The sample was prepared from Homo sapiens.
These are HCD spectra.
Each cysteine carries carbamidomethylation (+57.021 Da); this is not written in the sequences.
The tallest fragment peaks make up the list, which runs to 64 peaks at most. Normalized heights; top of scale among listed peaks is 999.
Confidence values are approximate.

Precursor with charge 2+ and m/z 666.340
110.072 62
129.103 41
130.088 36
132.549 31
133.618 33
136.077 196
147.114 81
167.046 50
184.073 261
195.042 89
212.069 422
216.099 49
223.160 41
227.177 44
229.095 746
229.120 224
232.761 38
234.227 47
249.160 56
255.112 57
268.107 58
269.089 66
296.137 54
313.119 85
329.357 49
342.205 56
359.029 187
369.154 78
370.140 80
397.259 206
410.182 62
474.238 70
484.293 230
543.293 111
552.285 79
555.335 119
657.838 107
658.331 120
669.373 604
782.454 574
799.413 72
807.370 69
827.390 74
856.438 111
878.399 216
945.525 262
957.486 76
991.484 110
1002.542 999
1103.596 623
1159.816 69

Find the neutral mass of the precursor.
Subtract 1.00728 from the m/z and multiply the result by 2: 1330.665 Da.

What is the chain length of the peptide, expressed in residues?
Number of residues: 12.

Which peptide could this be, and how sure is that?
  NNTGYINASHIK [0.90]

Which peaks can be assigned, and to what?
110.072: immonium H, 129.103: y1-H2O+, 130.088: y1-NH3+, 136.077: immonium Y, 147.114: y1+, 212.069: b2-NH3+, 216.099: int. NT, 229.095: b2+, 296.137: int. ASH, 313.119: b3-NH3+, 369.154: b4-H2O+, 370.140: b4-NH3+, 397.259: y3+, 410.182: int. NASH, 484.293: y4+, 543.293: y10-H2O++, 555.335: y5+, 657.838: parent-NH3++, 669.373: y6+, 782.454: y7+, 945.525: y8+, 1002.542: y9+, 1103.596: y10+